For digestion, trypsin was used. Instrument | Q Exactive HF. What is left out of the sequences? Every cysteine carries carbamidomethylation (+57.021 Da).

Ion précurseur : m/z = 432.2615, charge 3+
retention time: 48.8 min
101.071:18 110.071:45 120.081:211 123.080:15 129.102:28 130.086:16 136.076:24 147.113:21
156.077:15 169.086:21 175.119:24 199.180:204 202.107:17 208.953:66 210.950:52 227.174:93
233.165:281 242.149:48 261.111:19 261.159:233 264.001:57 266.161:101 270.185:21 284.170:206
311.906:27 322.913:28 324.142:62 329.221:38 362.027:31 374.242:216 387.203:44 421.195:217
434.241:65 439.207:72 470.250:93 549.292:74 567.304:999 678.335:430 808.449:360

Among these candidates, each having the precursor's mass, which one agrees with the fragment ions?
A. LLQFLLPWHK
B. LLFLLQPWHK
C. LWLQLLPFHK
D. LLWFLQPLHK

B, namely LLFLLQPWHK. Compare the matched b and y ions: 5 for A, 7 for B, 2 for C and 3 for D.

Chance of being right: 99%
Fragment annotation: imm. Q = 101.071; imm. H = 110.071; imm. F = 120.081; y1-H2O = 129.102; y1-NH3 = 130.086; y1 = 147.113; a2 = 199.180; b2 = 227.174; internal LF-CO = 233.165; internal LQ = 242.149; internal LF = 261.159; y2-H2O = 266.161; y2 = 284.170; internal WH = 324.142; b3 = 374.242; internal PWH = 421.195; y3 = 470.250; y4-H2O = 549.292; y4 = 567.304; y5-NH3 = 678.335; y6 = 808.449